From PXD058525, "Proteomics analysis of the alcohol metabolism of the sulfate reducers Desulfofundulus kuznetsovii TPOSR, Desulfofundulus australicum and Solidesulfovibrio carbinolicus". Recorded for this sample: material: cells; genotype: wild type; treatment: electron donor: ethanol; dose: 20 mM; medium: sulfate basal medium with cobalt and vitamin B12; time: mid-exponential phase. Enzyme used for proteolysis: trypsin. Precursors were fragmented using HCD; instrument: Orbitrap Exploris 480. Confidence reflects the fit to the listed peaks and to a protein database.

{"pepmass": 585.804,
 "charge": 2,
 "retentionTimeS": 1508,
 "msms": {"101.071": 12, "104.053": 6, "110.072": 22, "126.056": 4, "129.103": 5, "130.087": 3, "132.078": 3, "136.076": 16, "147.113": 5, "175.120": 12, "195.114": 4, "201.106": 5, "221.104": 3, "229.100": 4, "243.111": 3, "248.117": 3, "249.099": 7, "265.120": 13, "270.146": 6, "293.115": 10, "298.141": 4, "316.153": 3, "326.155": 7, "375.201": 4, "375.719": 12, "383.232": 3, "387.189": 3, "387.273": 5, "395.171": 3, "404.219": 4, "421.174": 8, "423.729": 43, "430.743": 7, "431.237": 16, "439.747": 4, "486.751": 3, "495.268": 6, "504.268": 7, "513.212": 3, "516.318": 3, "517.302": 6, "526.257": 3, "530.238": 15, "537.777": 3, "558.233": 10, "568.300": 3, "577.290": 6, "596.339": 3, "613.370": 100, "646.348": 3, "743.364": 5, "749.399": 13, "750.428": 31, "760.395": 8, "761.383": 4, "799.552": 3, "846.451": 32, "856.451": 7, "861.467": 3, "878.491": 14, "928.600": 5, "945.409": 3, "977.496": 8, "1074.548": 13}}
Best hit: YEQHPELVR, firm
PTMs: none
Elemental formula: C52H79N15O16
Cleavages seen: 7 of 8
Protein: Uncharacterized protein (C3Y92_17685, A0A4P6HQB5)
Residues: 58-66
Observed mass: 1169.593 Da
Cleavage: one end was not made by the enzyme
Order not fixed by the main ion series: L7-V8
Ions assigned: 175.120: y1, 387.273: y3, 516.318: y4, 613.370: y5, 750.428: y6, 375.719: y6++, 878.491: y7, 439.747: y7++, 504.268: y8++, 293.115: b2, 421.174: b3, 558.233: b4, 596.339: y5-NH3, 861.467: y7-NH3, 430.743: y7-H2O++, 431.237: y7-NH3++, 495.268: y8-H2O++, 265.120: a2, 530.238: a4, 577.290: precursor-NH3++, 395.171: internal EQH, 101.071: imm. Q, 110.072: imm. H, 136.076: imm. Y